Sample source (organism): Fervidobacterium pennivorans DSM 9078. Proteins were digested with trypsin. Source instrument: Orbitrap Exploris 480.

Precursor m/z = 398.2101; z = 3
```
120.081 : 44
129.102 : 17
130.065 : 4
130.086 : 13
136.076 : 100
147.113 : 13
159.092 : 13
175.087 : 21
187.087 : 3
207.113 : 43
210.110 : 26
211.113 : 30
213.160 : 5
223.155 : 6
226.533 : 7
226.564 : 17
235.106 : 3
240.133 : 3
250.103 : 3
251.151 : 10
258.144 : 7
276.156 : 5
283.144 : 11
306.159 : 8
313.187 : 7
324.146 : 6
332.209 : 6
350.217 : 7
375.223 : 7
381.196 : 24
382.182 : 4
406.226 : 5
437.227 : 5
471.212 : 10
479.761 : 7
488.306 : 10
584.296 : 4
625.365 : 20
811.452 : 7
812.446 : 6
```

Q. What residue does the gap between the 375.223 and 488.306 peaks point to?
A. Measured gap 113.083 versus residue mass 113.084: a match to leucine or isoleucine (L/I).

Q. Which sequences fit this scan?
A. AYFWHLVEK [99%]

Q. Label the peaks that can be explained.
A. 120.081 is imm(F) | 129.102 is y1-H2O | 130.086 is y1-NH3 | 136.076 is imm(Y) | 147.113 is y1 | 159.092 is imm(W) | 207.113 is a2 | 213.160 is internal-LV | 223.155 is internal-HL-CO | 235.106 is b2 | 251.151 is internal-HL | 258.144 is y2-H2O | 276.156 is y2 | 313.187 is y5²⁺ | 324.146 is internal-WH | 350.217 is internal-HLV | 375.223 is y3 | 382.182 is b3 | 406.226 is y6²⁺ | 437.227 is internal-WHL | 471.212 is internal-FWH | 479.761 is y7²⁺ | 488.306 is y4 | 584.296 is internal-FWHL | 625.365 is y5 | 811.452 is y6

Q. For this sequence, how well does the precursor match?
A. The calculated value is m/z 398.2098, and the resulting error is +0.7 ppm.

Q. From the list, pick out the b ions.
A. b2 and b3.